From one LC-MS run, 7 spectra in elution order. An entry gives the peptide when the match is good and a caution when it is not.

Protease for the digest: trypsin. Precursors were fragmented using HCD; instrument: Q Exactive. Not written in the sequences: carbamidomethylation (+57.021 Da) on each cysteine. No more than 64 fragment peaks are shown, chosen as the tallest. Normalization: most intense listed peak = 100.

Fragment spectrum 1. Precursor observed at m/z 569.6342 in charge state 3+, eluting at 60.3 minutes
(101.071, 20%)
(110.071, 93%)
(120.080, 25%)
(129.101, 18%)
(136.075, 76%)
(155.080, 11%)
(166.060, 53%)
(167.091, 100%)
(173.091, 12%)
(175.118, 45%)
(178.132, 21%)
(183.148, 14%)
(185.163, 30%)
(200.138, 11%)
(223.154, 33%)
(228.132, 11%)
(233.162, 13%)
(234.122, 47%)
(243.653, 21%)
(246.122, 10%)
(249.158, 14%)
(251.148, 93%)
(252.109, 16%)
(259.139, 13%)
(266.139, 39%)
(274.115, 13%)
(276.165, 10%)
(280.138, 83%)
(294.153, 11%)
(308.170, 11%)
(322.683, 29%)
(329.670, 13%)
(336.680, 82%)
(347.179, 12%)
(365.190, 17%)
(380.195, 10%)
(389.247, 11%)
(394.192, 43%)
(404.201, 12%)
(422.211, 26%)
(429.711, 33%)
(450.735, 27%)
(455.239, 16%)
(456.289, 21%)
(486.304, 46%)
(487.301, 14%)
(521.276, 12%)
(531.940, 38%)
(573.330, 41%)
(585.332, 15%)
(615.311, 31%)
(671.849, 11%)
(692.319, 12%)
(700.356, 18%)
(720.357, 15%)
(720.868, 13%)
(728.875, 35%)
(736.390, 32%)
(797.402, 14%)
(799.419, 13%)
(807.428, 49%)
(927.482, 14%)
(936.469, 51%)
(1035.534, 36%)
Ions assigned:
  615.31 y_10++
  671.85 y_11++
  728.88 y_12++
  797.40 y_13++
  251.15 b_2
  365.19 b_3
  129.10 y_1-H2O
  720.36 y_12-NH3++
  347.18 b_3-H2O
  223.15 a_2
  110.07 Imm-H
Likeliest peptide: LHNLARPDHRPSKK, carrying a calcium ion in place of two protons (+37.947 Da) at an undetermined site 0.40

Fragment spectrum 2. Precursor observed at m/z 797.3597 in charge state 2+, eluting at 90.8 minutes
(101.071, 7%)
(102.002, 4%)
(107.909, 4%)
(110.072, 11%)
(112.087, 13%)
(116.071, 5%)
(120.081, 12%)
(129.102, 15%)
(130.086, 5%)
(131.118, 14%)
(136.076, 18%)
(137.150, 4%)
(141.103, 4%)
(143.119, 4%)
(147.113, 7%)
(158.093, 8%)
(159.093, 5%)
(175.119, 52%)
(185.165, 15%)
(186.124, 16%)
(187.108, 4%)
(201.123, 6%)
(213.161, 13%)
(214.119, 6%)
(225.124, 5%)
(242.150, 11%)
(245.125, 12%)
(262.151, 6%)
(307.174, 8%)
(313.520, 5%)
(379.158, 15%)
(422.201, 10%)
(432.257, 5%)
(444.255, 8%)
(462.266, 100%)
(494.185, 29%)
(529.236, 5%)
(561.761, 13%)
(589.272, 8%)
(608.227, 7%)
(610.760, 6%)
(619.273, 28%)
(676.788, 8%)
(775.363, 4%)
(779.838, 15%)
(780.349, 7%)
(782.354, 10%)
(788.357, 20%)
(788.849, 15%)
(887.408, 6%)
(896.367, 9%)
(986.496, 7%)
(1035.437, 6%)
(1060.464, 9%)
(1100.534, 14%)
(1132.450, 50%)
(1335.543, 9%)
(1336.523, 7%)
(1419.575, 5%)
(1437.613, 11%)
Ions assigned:
  175.12 y_1
  262.15 y_2
  462.27 y_4
  986.50 y_8
  1100.53 y_9
  676.79 y_11++
  242.15 b_2
  379.16 b_3
  494.19 b_4
  608.23 b_5
  1132.45 b_9
  158.09 y_1-NH3
  245.13 y_2-NH3
  444.26 y_4-H2O
  1335.54 y_11-NH3
  225.12 b_2-NH3
  788.36 prec-H2O++
  788.85 prec-NH3++
  186.12 int. NV-CO
  201.12 int. SL
  214.12 int. NV
  101.07 Imm-Q
  112.09 Imm-R-NH3
  120.08 Imm-F
  136.08 Imm-Y
Likeliest peptide: IQDDNVYFDSLSR with a sodium ion in place of a proton (+21.982 Da); the site is not settled 0.90

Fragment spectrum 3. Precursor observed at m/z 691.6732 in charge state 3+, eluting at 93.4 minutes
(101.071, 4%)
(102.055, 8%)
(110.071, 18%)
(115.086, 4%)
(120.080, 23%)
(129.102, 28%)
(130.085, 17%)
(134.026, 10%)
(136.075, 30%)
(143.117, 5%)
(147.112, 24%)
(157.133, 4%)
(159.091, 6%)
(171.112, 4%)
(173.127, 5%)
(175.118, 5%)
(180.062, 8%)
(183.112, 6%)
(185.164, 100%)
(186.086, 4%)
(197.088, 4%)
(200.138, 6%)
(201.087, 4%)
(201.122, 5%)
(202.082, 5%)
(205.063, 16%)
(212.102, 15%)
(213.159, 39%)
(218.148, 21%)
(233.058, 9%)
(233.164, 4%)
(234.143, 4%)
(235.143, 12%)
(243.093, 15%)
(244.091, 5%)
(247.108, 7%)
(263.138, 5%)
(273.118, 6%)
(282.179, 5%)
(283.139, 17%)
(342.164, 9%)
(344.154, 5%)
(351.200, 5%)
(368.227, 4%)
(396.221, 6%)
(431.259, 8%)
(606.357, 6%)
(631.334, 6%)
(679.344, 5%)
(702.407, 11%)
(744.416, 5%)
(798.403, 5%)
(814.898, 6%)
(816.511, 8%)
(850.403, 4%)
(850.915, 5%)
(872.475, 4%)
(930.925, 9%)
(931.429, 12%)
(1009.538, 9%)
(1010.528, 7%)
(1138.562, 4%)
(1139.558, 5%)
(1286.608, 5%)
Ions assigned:
  147.11 y_1
  218.15 y_2
  431.26 y_4
  631.33 y_6
  744.42 y_7
  872.48 y_8
  1009.54 y_9
  1138.56 y_10
  850.92 y_16++
  930.93 y_17++
  213.16 b_2
  129.10 y_1-H2O
  130.09 y_1-NH3
  200.14 y_2-H2O
  201.12 y_2-NH3
  185.16 a_2
  143.12 int. VA-CO
  171.11 int. VA
  201.09 int. AE
  244.09 int. EN
  101.07 Imm-Q
  102.06 Imm-E
  110.07 Imm-H
  120.08 Imm-F
  931.43 y_17++ M+1
  1139.56 y_10 M+1
Likeliest peptide: VLCASN(deam)AAFEHQLAENVAK 0.35; or VLCASNAAFEHQ(deam)LAENVAK 0.15

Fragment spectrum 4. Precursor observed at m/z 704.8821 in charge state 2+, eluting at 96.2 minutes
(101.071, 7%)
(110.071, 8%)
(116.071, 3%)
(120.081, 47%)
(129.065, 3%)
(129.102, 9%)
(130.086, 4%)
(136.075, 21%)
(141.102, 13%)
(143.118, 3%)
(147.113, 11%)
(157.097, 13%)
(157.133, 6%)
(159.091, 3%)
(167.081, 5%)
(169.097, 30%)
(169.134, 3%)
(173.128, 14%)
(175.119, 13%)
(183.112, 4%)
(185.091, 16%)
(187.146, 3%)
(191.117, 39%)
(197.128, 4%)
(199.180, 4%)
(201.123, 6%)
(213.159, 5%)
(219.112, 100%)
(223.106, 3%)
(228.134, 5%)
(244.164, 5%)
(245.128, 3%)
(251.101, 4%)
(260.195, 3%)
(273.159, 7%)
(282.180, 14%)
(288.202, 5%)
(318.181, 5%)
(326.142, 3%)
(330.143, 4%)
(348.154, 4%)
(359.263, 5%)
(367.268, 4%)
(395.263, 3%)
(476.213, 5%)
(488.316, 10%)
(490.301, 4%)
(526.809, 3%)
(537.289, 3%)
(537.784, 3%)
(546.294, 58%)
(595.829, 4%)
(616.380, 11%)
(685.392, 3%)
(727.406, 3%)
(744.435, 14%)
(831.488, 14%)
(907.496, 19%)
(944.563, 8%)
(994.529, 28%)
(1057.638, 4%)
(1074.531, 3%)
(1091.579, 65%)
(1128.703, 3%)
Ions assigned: no assignments
Likeliest peptide: unidentified

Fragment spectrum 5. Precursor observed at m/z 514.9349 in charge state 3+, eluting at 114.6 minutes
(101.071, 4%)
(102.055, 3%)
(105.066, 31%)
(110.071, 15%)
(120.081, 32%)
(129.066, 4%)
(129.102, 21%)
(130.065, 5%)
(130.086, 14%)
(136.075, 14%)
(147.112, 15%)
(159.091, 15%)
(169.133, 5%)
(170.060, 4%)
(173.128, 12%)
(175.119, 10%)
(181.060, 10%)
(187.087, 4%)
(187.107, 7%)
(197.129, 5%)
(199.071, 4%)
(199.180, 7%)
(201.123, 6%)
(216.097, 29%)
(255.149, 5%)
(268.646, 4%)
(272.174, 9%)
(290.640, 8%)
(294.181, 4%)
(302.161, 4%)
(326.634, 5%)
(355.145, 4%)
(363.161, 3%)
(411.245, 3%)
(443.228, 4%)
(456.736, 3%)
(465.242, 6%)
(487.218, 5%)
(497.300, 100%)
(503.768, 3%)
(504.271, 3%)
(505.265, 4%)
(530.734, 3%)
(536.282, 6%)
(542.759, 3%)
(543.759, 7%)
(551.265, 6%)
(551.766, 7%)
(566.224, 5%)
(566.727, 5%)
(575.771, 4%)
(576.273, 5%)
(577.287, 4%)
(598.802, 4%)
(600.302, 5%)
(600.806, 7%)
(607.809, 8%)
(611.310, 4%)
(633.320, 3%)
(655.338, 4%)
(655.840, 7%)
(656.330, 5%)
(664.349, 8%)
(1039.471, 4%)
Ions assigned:
  147.11 y_1
  294.18 y_2
  197.13 y_3++
  551.27 y_10++
  607.81 y_11++
  664.35 y_12++
  216.10 b_2
  129.10 y_1-H2O
  130.09 y_1-NH3
  542.76 y_10-NH3++
  598.80 y_11-H2O++
  655.34 y_12-H2O++
  655.84 y_12-NH3++
  199.07 b_2-NH3
  101.07 Imm-Q
  120.08 Imm-F
  551.77 y_10++ M+1
Likeliest peptide: SQILGDTLGVQVFK and a potassium ion in place of a proton (+37.956 Da), position not fixed by the fragments 0.40

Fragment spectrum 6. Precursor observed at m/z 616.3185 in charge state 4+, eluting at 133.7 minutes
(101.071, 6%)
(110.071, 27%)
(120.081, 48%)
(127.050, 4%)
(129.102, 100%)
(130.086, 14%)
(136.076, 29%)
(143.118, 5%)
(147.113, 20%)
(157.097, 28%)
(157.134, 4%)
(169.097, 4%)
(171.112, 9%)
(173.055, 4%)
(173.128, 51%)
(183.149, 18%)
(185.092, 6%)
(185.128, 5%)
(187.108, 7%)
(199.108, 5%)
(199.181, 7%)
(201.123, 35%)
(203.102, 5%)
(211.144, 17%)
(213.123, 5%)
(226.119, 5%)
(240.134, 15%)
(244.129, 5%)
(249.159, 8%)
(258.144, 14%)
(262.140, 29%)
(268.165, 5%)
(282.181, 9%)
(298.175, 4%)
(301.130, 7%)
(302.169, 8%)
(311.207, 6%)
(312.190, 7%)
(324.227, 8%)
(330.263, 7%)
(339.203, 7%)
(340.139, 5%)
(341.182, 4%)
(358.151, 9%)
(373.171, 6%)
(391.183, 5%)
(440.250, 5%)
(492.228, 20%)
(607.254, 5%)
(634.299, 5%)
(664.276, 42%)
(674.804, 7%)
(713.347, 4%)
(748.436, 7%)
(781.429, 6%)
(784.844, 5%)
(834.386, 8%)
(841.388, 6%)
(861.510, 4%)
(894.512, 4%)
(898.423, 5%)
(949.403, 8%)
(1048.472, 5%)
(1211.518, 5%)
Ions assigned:
  147.11 y_1
  262.14 y_2
  391.18 y_3
  492.23 y_4
  607.25 y_5
  664.28 y_6
  834.39 y_8
  949.40 y_9
  1048.47 y_10
  674.80 y_12++
  784.84 y_14++
  841.39 y_15++
  157.10 b_2
  258.14 b_3
  130.09 y_1-NH3
  244.13 y_2-H2O
  373.17 y_3-H2O
  240.13 b_3-H2O
  339.20 b_4-H2O
  440.25 b_5-H2O
  129.10 a_2
  143.12 int. LG-CO
  171.11 int. LG
  173.06 int. DG
  173.13 int. VT-CO
  183.15 int. PL-CO
  199.11 int. TP
  201.12 int. VT
  211.14 int. PL
  298.18 int. VTP
  301.13 int. YH
  302.17 int. TVT
  312.19 int. TPL
  324.23 int. PLL
  358.15 int. GYH
  110.07 Imm-H
  136.08 Imm-Y
Likeliest peptide: GVTVTPLLLGYHYVDGIGDTEDK 0.99
Explained intensity: 76% | Bond coverage: 14 of 22

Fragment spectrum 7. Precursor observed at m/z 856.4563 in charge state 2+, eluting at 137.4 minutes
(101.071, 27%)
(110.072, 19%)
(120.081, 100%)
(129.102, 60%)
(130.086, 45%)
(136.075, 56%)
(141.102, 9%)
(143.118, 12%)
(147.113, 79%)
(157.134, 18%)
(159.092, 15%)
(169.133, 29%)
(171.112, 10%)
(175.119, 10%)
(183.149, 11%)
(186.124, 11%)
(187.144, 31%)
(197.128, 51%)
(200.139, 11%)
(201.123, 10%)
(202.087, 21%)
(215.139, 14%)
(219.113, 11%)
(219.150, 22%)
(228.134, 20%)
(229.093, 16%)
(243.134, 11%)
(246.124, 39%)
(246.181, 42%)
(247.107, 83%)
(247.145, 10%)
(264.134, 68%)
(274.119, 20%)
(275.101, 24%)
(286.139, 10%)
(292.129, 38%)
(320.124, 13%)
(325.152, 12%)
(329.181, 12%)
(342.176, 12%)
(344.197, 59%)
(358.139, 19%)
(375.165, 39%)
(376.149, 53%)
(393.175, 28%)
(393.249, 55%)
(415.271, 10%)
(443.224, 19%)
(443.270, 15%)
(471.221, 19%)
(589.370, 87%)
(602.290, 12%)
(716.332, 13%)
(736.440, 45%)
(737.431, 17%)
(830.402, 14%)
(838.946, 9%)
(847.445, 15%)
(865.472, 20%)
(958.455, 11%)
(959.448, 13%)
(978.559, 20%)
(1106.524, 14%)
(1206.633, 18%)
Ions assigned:
  147.11 y_1
  246.18 y_2
  393.25 y_3
  589.37 y_5
  736.44 y_6
  865.47 y_7
  978.56 y_8
  1206.63 y_10
  292.13 b_2
  393.18 b_3
  129.10 y_1-H2O
  130.09 y_1-NH3
  274.12 b_2-H2O
  275.10 b_2-NH3
  375.17 b_3-H2O
  376.15 b_3-NH3
  602.29 b_5-H2O
  716.33 b_6-H2O
  830.40 b_7-NH3
  958.46 b_8-H2O
  959.45 b_8-NH3
  1106.52 b_9-NH3
  101.07 a_1
  264.13 a_2
  169.13 int. PV-CO
  187.14 int. TL-CO
  197.13 int. PV
  200.14 int. LN-CO
  215.14 int. TL
  219.15 int. VF-CO
  228.13 int. LN
  229.09 int. NN
  243.13 int. LE
  247.15 int. VF
  329.18 int. TLN
  342.18 int. LNN
  344.20 int. FPV
  443.22 int. TLNN
  471.22 int. NNLE
  120.08 Imm-F
  136.08 Imm-Y
Likeliest peptide: QYTLNNLEFPVFVK 0.99
Explained intensity: 77% | Bond coverage: 10 of 13